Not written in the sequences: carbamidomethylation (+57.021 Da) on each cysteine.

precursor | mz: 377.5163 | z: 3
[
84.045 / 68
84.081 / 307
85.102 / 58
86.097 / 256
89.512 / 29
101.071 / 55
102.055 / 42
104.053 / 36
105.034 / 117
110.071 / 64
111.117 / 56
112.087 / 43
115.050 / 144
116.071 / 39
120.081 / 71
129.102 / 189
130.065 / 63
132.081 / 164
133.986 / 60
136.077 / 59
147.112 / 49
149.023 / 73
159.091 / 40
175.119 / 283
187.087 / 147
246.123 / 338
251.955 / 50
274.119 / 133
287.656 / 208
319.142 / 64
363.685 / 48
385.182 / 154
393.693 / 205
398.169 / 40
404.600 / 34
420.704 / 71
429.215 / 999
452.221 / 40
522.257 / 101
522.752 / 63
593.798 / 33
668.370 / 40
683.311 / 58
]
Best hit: SWAPDRQDR
Posterior probability: 99%
Modified residues: none; Calculated monoisotopic mass: 1129.5265 Da; Error: +0.5 ppm; Share of listed intensity explained: 52%; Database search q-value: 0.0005; Observed mass: 1129.527 Da
Fragment matches:
84.045  Q-NH3 immonium
101.071  Q immonium
112.087  R-NH3 immonium
159.091  W immonium
175.119  y1
246.123  a2
274.119  b2
287.656  y4++
385.182  y6-NH3++
393.693  y6++
420.704  y7-NH3++
429.215  y7++
522.257  y8++

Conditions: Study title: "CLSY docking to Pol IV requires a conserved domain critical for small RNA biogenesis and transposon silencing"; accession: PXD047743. Origin (species): Arabidopsis thaliana. Immunoprecipitation and mass spectrometry of Pol IV complexes from Arabidopsis flowers. NRPD1-3xFLAG variants (wild type, CYC to AAA, YPMF to AAAA) were expressed in nrpd1-3 mutants to test association with CLSY proteins. Non-transgenic wild type controls were used for CLSY IPs. The sample: material: flowers, immunoprecipitated. The digest was prepared with trypsin. The instrument used was Q Exactive.